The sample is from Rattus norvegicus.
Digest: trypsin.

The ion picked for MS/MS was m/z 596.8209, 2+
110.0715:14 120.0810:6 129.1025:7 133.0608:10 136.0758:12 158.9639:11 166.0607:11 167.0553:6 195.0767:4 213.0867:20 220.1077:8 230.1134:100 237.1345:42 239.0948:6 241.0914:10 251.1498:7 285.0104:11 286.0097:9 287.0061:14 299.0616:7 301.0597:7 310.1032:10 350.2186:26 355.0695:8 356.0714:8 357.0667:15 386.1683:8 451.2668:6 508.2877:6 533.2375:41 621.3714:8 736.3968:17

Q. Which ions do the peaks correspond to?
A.
- y1, 133.0608
- y2, 230.1134
- b2, 237.1345
- b3, 350.2186
- b4, 451.2668
- b5, 508.2877
- b6, 621.3714
- b7, 736.3968
- y2-NH3, 213.0867
- internal-HL, 251.1498
- immonium H, 110.0715

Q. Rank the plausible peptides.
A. VHLTGIDINPN
Match confidence: 0.99

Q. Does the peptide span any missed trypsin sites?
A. Zero missed sites.

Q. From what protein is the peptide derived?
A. Fatty acid synthase (Fasn, P12785), residues 803 to 813.